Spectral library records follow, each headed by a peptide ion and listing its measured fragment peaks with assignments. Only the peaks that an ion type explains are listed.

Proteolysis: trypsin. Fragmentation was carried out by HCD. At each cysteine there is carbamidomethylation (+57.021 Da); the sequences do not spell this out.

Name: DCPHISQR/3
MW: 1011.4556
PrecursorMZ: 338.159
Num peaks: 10
110.072 92 immonium H
157.109 8 y1-H2O
158.093 9 y1-NH3
175.120 100 y1
286.152 13 y2-NH3
320.680 32 y5++
369.208 13 y6++
390.211 57 y3
503.298 79 y4
640.353 29 y5
Est. probability: 99%

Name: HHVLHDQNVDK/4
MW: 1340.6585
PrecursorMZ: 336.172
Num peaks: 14
101.071 7 immonium Q
110.072 100 immonium H
129.102 37 y1-H2O
130.086 33 y1-NH3
147.113 28 y1
251.150 9 internal LH
253.092 10 internal HD
262.139 40 y2
275.125 46 b2
350.218 9 internal HVL
356.183 9 b3-H2O
370.185 12 b6++
374.193 13 b3
487.278 13 b4
Est. probability: 99%

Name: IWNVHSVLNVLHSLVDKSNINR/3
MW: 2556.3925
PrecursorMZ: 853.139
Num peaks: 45
110.072 98 immonium H
159.092 23 immonium W
175.119 29 y1
225.098 27 internal HS
237.135 7 internal VH
272.176 35 a2
289.163 15 y2
300.171 82 b2
301.130 21 internal WN
327.202 6 internal VLN
351.177 8 internal NVH
400.197 7 internal WNV
414.213 100 b3
485.287 16 a4
513.282 23 b4
532.286 7 b9++
603.322 37 y5
641.847 30 y11++
706.894 8 b12++
731.418 84 y6
737.371 9 b6
741.408 8 b13-H2O++
741.900 9 b13-NH3++
750.412 9 b13++
804.943 10 y14++
818.431 10 b7-H2O
836.442 8 b7
846.444 51 y7
861.484 7 y15++
861.989 9 y15++ isotope
911.019 26 y16++
945.515 58 y8
949.526 14 b8
954.540 54 y17++
1014.061 6 y18-H2O++
1023.065 79 y18++
1058.598 50 y9
1063.563 28 b9
1072.602 17 y19++
1129.627 31 y20++
1145.628 100 y10
1162.640 28 b10
1275.731 33 b11
1282.684 52 y11
1395.776 28 y12
Est. probability: 99%

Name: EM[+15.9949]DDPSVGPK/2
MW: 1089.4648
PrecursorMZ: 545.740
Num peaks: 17
102.055 9 a1
129.103 26 y1-H2O
130.087 9 y1-NH3
147.113 17 y1
213.087 8 b2-CH4SO
226.155 8 y2-H2O
244.166 16 y2
259.075 38 b2-H2O
301.187 51 y3
374.103 15 b3-H2O
400.255 12 y4
487.289 9 y5
489.129 11 b4-H2O
566.331 4 y6-H2O
584.341 100 y6
699.368 12 y7
814.392 28 y8
Est. probability: 99%